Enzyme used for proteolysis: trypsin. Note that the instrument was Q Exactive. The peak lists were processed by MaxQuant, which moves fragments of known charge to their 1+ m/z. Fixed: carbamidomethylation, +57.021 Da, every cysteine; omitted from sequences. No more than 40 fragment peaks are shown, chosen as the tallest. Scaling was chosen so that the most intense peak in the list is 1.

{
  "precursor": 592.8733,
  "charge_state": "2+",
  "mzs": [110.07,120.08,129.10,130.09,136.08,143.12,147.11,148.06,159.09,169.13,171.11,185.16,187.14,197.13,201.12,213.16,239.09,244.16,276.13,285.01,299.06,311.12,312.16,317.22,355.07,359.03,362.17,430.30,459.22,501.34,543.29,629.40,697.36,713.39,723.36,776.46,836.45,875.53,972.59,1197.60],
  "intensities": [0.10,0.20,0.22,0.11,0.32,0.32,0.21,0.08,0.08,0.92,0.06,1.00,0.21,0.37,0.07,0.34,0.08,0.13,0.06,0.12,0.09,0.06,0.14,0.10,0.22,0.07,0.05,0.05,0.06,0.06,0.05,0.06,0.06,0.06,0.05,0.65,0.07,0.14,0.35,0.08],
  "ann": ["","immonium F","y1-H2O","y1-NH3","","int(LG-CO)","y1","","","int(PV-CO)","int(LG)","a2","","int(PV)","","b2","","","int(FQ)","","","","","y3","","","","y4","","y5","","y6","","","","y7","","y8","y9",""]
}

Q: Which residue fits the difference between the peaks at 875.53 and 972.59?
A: The gap equals 97.06 and corresponds to proline (P), which has a residue mass of 97.05.

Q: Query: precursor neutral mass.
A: The calculation (m/z − 1.00728) × 2 returns 1183.732 Da.

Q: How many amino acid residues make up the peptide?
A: 11 residues long.

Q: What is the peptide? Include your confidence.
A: VIPVFQALGIK
Conf.: very strong

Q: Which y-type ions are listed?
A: y1, y3, y4, y5, y6, y7, y8 and y9.